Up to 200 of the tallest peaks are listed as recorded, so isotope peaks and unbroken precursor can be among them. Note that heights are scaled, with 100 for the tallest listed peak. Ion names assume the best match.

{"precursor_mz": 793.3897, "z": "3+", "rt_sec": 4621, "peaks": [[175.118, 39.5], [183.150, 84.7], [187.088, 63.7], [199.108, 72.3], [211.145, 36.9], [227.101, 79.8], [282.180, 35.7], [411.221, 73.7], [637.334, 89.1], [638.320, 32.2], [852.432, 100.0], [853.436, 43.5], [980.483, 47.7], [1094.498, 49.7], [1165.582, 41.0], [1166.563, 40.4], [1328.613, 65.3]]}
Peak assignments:
mz,ion
175.118,y1+ +R
637.334,y5+
852.432,y8+ +GGT
980.483,y9+ +Q
1165.582,y11+ +AN
1328.613,y12+ +Y
183.150,int. PI-CO
199.108,int. TP
211.145,int. PI
227.101,int. PE
282.180,int. PIA
411.221,int. EPIA
853.436,y8+ M+1
Ranking:
1) GGWPEPIAEIYANQGGTPHLDR | fairly high, 90%
PTMs: none
Calculated monoisotopic mass: 2377.1451 Da
Matched intensity: 81%
Cleavages seen: 6 of 21
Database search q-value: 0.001
Protein match: peptidylprolyl isomerase (SPD_1367, A0A0H2ZLJ0)
Residues: 401-422
Protein's organism: Streptococcus pneumoniae
Measured neutral mass: 2377.147 Da
Order taken from the database: G1-I10, A12-N13, G15-T17, P18-D21

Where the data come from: Species listed for the study: Streptococcus pneumoniae TIGR4 and Streptococcus pneumoniae D39. Sample details: strain: D39; genotype: wild type; material: cell lysate; extract: size-exclusion fractions 4-5, >10 kDa, SDS-PAGE band. Enzyme: trypsin. Measurements were performed with Q Exactive HF as the instrument.